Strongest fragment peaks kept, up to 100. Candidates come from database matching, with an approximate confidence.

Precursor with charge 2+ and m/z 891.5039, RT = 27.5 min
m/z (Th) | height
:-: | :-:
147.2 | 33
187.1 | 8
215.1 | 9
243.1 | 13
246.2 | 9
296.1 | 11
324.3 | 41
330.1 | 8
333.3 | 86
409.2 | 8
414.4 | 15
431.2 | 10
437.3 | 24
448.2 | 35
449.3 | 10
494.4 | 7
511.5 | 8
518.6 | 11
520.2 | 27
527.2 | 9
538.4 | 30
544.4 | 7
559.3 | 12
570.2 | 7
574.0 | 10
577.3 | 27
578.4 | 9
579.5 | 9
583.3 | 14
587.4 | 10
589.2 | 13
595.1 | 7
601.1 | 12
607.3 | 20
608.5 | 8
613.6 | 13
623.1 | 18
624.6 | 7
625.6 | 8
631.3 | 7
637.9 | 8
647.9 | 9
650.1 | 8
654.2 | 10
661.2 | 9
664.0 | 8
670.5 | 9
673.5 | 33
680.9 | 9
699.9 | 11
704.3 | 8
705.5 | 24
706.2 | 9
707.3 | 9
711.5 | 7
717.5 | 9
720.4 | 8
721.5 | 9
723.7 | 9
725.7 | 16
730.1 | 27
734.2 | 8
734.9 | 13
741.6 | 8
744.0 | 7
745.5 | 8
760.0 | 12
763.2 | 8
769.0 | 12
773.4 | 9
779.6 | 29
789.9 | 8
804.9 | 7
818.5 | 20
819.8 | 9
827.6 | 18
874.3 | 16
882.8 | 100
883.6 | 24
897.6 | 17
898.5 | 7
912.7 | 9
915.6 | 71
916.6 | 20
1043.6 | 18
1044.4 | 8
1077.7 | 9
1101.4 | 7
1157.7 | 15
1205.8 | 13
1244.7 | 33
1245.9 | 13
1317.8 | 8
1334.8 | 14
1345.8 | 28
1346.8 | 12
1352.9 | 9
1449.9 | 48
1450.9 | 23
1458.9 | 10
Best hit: (pyro)-QIVLTSNKPLKEDSVK
How sure: very high, 99%
Molecular formula: C79H136N20O26; Error: -0.1 ppm; Explained intensity: 60%; Bond coverage: 14 of 15; Source protein: SLH domain-containing protein (Ccel_3398, B8I1Q1); Protein positions: 437-452; Order not fixed by the main ion series: Q1-I2
What each peak is:
  882.8 precursor-H2O++
  333.3 y3
  915.6 y8
  1449.9 b13
  324.3 b3
  448.2 y4
  147.2 y1
  1244.7 y11
  673.5 y12++
  538.4 b5
  779.6 y14++
  1345.8 y12
  730.1 y13++
  577.3 y5
  437.3 b4
  705.5 y6
  1450.9 b13 iso1
  916.6 y8 iso1
  607.3 b6-H2O
  818.5 y7
  623.1 y11++
  1043.6 y9
  1157.7 y10
  1334.8 b12
  1245.9 y11 iso1
  1205.8 b11
  559.3 y5-H2O
  1346.8 y12 iso1
  449.3 y4 iso1
  1458.9 y13
  578.4 y5 iso1
  246.2 y2
  721.5 b7-H2O
  1077.7 b10
  1044.4 y9 iso1
  409.2 a4
  1317.8 b12-NH3
  711.5 a7

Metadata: The sample: organism: Ruminiclostridium cellulolyticum + Desulfovibrio vulgaris + Methanospirillum hungatei + Methanosaeta concilii; strain: H10 + Hildenborough + JF-1 + GP6; material: cells (quad-culture cell pellet); medium: modified VM medium with 10 g/L cellulose. Protease used: trypsin. Acquired on LTQ Orbitrap Elite with HCD. Fragments were measured at unit resolution, so match them within 0.5 m/z.